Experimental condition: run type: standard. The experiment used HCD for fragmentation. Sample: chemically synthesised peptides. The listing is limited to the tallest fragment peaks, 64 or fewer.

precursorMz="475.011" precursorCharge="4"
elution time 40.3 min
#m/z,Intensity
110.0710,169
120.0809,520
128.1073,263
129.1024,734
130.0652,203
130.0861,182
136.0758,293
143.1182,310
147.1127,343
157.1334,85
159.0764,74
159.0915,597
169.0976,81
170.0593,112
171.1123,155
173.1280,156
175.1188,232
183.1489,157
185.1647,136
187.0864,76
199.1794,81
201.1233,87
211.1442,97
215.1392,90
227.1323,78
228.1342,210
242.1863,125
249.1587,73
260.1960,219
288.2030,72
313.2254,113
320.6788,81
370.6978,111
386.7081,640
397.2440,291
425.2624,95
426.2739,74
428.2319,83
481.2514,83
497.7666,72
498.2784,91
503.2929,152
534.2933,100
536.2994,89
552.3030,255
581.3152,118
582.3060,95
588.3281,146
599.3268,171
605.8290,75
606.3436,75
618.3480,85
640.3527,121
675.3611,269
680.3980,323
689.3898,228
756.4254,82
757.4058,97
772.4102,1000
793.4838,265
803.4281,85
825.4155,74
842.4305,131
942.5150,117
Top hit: QGRGVTWGLGLPSYHLR
Estimated confidence: high
Chemical formula: C86H133N27O22
Calculated mass: 1896.0118 Da
Matched intensity: 38%
Peak labels:
- 175.1188: y1
- 288.2030: y2
- 425.2624: y3
- 588.3281: y4
- 675.3611: y5
- 772.4102: y6
- 386.7081: y6 2+
- 942.5150: y8
- 498.2784: b5
- 599.3268: b6
- 842.4305: b8
- 481.2514: b5-NH3
- 581.3152: b6-H2O
- 497.7666: b10-H2O 2+
- 228.1342: internal-GLG
- 110.0710: imm H
- 136.0758: imm Y
- 159.0915: imm W